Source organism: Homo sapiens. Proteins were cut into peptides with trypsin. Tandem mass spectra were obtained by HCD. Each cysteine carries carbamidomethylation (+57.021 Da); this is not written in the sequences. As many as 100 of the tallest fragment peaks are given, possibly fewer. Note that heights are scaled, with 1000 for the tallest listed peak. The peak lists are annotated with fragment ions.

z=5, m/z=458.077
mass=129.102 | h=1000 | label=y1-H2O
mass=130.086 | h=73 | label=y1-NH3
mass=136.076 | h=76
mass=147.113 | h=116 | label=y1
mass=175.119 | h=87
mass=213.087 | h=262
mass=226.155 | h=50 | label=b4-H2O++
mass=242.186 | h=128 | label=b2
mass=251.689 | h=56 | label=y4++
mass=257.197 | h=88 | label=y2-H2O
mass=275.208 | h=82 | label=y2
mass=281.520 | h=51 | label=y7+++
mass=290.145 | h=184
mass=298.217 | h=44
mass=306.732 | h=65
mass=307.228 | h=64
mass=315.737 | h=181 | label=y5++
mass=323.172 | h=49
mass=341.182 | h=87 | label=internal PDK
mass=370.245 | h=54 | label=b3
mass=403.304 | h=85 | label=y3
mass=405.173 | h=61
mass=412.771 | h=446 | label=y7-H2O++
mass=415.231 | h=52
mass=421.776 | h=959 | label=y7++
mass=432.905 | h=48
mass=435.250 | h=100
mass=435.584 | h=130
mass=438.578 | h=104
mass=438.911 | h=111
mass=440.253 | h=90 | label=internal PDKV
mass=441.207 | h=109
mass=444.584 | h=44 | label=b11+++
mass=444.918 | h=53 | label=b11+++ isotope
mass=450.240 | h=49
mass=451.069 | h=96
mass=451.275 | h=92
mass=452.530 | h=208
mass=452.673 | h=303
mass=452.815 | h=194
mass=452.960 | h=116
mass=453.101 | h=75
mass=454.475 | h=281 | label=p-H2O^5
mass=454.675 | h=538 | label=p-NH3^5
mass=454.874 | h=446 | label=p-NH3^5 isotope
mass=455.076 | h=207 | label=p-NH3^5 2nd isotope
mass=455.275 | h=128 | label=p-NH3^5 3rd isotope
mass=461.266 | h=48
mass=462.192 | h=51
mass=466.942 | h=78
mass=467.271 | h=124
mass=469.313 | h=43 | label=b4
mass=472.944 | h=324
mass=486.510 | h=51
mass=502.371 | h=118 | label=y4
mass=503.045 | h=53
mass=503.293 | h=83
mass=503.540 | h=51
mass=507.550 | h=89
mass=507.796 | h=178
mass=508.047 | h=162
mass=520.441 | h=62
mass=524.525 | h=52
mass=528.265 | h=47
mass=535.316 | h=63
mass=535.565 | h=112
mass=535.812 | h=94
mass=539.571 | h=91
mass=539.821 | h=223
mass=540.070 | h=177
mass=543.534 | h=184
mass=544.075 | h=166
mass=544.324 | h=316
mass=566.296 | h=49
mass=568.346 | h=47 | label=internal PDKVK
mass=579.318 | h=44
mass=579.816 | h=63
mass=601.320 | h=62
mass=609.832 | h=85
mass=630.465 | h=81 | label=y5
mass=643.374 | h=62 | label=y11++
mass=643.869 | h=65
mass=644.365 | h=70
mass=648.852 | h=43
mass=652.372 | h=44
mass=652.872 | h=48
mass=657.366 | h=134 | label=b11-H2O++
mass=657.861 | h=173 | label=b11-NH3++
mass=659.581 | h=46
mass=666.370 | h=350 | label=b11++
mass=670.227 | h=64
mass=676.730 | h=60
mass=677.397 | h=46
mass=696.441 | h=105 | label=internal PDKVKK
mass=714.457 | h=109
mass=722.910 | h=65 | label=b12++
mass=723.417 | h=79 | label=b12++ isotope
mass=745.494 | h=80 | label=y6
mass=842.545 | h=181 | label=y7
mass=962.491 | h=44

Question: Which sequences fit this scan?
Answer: LKQVEKFKDNTIPDKVKKK
Chance of being right: 0.99
Alternatives: -

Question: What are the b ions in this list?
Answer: b2, b3, b4, b11 and b12.

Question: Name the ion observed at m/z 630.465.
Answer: m/z 630.465 is assigned as y5, that is, the last 5 residues (KVKKK), charge 1+.